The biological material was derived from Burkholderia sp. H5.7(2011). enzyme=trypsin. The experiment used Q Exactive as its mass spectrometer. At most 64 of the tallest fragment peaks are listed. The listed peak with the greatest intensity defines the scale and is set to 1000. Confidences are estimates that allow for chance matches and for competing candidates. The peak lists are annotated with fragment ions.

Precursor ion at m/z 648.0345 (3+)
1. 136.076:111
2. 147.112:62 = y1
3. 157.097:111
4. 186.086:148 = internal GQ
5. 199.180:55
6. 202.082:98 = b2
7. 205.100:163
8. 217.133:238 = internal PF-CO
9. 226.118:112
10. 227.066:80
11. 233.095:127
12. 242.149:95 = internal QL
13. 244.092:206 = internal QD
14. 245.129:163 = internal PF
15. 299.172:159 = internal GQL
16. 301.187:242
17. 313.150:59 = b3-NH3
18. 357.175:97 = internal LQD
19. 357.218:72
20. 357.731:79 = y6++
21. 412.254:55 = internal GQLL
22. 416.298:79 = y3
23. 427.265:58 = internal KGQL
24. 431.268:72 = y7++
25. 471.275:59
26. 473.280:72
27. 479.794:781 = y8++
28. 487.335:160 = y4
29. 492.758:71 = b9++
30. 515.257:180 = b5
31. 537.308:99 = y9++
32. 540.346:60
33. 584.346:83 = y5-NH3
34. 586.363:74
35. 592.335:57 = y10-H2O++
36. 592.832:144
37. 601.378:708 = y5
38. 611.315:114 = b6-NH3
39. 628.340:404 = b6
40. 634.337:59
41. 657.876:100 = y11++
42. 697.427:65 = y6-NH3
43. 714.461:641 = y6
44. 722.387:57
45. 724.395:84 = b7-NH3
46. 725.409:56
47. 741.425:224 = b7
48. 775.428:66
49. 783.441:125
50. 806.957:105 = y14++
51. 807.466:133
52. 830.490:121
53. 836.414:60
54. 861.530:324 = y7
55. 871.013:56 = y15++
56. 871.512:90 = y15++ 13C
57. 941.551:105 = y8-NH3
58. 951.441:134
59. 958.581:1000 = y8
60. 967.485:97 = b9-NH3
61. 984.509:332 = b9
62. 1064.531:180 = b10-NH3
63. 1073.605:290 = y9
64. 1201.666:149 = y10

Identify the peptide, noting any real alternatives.
1. SNKGQLLQDPFLNALRK (very strong, 99%)